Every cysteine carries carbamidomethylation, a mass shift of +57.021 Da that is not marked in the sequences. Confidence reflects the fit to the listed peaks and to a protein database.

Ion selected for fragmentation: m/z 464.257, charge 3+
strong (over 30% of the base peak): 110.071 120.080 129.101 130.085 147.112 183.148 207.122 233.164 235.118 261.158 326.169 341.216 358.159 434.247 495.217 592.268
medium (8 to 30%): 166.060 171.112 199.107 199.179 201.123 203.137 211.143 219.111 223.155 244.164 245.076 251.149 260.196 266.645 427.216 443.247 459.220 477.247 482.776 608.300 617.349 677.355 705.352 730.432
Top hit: TPLDPHLEDLIK
Posterior probability: 99%
Matched intensity: 48%; Protein: Endophilin-B1 (CSKR_103167, A0A3R7CWF3); Position in protein: 33-44; Organism: Clonorchis sinensis
Marked peaks: 110.071 (imm H); 129.101 (y(1)-H2O); 130.085 (y(1)-NH3); 147.112 (y(1)); 171.112 (a(2)); 199.107 (b(2)); 260.196 (y(2)); 326.169 (PLD internal); 358.159 (LED internal); 427.216 (b(4)); 434.247 (y(7)++); 477.247 (PHLE internal); 482.776 (y(8)++); 495.217 (HLED internal); 592.268 (PHLED internal); 617.349 (y(5)); 705.352 (PHLEDL internal); 730.432 (y(6))

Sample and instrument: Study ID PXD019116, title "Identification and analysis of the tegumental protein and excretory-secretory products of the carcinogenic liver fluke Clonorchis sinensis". The study's record names Rattus norvegicus and Clonorchis sinensis. Sample conditions: time: adult stage. The protease used was trypsin. Measured on LTQ Orbitrap Elite.